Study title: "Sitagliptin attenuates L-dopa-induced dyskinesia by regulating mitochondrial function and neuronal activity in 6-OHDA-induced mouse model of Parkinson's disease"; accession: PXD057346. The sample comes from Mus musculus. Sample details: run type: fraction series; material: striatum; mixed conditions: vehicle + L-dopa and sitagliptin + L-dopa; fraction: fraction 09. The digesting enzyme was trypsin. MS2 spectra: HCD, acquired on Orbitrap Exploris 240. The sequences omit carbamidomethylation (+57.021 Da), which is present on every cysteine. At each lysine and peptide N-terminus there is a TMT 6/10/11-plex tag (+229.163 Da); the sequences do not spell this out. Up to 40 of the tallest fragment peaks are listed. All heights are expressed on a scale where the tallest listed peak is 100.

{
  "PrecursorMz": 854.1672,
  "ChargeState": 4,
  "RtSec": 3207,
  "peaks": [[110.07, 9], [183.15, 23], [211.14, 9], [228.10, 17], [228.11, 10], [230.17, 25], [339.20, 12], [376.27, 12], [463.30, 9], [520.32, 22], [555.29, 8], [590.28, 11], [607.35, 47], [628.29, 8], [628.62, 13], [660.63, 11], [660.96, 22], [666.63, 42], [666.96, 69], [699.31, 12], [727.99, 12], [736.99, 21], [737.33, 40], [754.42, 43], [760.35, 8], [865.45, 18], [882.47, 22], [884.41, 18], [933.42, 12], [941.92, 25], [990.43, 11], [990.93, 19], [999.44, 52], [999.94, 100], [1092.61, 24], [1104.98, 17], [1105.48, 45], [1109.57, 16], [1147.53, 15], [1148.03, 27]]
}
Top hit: GRSPAQPADREEEDDDPNLPIQFSGSK
Confidence: 90%
Chemical formula: C139[13C]8H231N39[15N]2O52
Error: -14.7 ppm
Bonds covered: 12 of 26
Protein match: Ubiquinol-cytochrome c reductase complex assembly factor 4 (Uqcc4, Q6RUT7)
Protein positions: 32-58
Taxon: Mus musculus
Residues whose order the peaks leave open: G1-D9, R10-D14, P17-N18, P20-I21
Assigned peaks: 183.15 [internal-LP-CO], 211.14 [internal-LP], 230.17 [intact tag], 339.20 [internal-PIQ], 376.27 [y1+], 463.30 [y2+], 520.32 [y3+], 555.29 [b9++], 607.35 [y4+], 628.29 [b15+++], 628.62 [b15+++ 13C], 666.63 [b16+++], 666.96 [b16+++ 13C], 736.99 [b18+++], 737.33 [b18+++ 13C], 754.42 [y5+], 865.45 [y6-NH3+], 882.47 [y6+], 884.41 [b14++], 933.42 [b15-NH3++], 941.92 [b15++], 990.43 [b16-H2O++], 990.93 [b16-NH3++], 999.44 [b16++], 999.94 [b16++ 13C], 1092.61 [y8+], 1104.98 [b18++], 1109.57 [b9+]